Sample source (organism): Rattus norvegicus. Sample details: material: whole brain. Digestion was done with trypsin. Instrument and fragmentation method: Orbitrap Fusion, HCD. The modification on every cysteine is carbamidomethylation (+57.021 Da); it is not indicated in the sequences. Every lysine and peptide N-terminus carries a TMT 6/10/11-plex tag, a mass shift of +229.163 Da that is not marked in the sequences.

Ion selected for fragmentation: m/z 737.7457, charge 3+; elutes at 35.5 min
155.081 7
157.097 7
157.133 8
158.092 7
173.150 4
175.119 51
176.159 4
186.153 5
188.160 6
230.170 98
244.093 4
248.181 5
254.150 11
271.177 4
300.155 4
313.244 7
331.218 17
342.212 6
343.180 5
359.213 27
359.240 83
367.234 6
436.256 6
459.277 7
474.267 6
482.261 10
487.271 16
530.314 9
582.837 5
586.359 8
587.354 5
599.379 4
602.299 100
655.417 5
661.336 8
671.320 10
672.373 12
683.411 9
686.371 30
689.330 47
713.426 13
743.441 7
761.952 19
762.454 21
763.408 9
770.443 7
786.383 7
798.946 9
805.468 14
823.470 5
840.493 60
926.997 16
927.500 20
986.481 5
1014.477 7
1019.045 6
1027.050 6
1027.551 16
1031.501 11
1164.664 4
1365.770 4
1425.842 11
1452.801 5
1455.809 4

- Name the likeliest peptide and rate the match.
  1) EQDSPPMKPGVLDAIR: 99%

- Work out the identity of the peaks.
  - 155.08: int(PG)
- 157.10: int(GV)
- 158.09: y1-NH3
- 175.12: y1
- 230.17: whole tag
- 244.09: int(QD)
- 254.15: int(PGV)
- 271.18: y2-NH3
- 300.16: int(LDA)
- 331.22: a1
- 342.21: y3-NH3
- 359.21: b1
- 359.24: y3
- 367.23: int(PGVL)
- 459.28: a2
- 474.27: y4
- 482.26: int(PGVLD)
- 487.27: b2
- 586.36: int(PMK)
- 587.35: y5
- 599.38: y9^2
- 602.30: b3
- 661.34: a4
- 671.32: b4-H2O
- 683.41: int(PPMK)
- 686.37: b8^2
- 689.33: b4
- 713.43: y11^2
- 743.44: y7
- 761.95: y12^2
- 762.45: y12^2 isotope
- 763.41: b10^2
- 786.38: b5
- 805.47: y13^2
- 823.47: y8-NH3
- 840.49: y8
- 927.00: b13^2
- 927.50: b13^2 isotope
- 986.48: a7
- 1014.48: b7
- 1425.84: y11

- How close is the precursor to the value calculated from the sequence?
  Compared with the calculated m/z (737.7451), the error amounts to +0.8 ppm.